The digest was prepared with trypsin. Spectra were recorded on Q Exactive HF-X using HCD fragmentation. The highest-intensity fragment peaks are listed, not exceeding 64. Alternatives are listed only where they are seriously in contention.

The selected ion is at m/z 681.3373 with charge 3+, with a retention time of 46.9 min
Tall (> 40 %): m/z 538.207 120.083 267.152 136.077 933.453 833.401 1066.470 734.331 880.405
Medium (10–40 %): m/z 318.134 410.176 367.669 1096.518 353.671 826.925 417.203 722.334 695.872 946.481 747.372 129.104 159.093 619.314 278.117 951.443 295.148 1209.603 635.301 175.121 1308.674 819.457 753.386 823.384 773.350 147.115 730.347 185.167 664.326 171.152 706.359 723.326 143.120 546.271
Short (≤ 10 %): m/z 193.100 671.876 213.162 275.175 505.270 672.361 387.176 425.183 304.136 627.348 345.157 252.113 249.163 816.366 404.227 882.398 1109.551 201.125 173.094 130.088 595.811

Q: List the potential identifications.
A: NHGDNPVVIYWQNTEQK
Match confidence: 0.99

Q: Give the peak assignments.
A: 129.104 y1-H2O | 130.088 y1-NH3 | 136.077 Y immonium | 147.115 y1 | 159.093 W immonium | 185.167 int VI-CO | 213.162 int VI | 252.113 b2 | 275.175 y2 | 318.134 b6 2+ | 367.669 b7 2+ | 417.203 b8 2+ | 505.270 y4 | 538.207 b5 | 546.271 b10-H2O 2+ | 619.314 y5 | 730.347 y6-NH3 | 734.331 b7 | 747.372 y6 | 816.366 b8-NH3 | 833.401 b8 | 933.453 y7 | 946.481 b9 | 1096.518 y8 | 1109.551 b10 | 1209.603 y9 | 1308.674 y10
Likely also present: FFDAGTSGGMSGAR, charge 2, m/z 680.81; its peaks: 175.121 y1 | 295.148 b2 | 410.176 b3 | 635.301 y7 | 722.334 y8 | 823.384 y9 | 880.405 y10 | 951.443 y11 | 1066.470 y12